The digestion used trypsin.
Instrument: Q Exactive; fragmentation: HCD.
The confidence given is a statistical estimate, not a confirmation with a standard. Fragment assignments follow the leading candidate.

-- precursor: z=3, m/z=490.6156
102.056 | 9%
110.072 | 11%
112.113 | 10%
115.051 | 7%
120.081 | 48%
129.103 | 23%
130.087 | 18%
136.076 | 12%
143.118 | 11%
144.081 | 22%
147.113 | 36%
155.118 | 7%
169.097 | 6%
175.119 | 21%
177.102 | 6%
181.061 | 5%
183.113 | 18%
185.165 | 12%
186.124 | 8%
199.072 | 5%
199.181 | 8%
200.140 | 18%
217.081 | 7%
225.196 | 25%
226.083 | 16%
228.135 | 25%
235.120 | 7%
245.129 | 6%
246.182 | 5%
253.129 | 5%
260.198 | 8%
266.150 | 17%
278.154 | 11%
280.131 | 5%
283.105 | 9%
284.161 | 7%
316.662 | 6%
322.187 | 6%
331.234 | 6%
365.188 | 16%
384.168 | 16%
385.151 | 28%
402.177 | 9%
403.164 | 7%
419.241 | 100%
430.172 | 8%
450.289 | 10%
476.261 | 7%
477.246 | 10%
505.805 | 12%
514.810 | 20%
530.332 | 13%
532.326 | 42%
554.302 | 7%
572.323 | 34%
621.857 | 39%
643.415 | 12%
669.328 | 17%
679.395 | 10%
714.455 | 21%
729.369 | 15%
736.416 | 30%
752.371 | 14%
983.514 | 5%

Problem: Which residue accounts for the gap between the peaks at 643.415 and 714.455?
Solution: The residue matching the gap of 71.040 is alanine (A), residue mass 71.037.

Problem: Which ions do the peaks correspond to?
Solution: 102.056: immonium E | 115.051: b2 | 129.103: y1-H2O | 130.087: y1-NH3 | 147.113: y1 | 200.140: a3 | 228.135: b3 | 260.198: y2 | 331.234: y3 | 450.289: y8²⁺ | 505.805: y9-H2O²⁺ | 514.810: y9²⁺ | 530.332: y5 | 572.323: y10²⁺ | 621.857: y11²⁺ | 643.415: y6 | 714.455: y7

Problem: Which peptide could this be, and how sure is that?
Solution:
1. GGLVDEK(cam)ALAQALK: 90%

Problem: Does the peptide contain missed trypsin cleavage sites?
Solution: None.